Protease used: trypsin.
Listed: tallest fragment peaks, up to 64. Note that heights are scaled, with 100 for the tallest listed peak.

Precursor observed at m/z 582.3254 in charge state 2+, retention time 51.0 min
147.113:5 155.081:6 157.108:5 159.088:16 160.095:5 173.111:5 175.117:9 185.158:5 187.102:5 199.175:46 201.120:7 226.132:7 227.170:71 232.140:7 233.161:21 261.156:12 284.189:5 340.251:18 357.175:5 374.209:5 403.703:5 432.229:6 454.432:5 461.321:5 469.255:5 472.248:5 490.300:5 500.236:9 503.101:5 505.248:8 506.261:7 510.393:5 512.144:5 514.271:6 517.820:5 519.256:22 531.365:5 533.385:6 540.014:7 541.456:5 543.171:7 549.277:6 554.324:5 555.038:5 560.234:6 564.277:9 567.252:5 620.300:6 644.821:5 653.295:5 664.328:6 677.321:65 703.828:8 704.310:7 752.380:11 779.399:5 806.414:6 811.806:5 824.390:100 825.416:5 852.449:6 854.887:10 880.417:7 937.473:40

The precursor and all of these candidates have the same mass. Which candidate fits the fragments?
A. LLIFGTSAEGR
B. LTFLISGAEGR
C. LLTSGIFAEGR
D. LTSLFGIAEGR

LLIFGTSAEGR, choice A. Matching b and y ions: 7 for A, 3 for B, 4 for C and 3 for D.

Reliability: secure
Identified fragments: y8 824.39, y7 677.32, y9 937.47, y5 519.26, y1 175.12, y2 232.14, y6 620.30, y1-18 157.11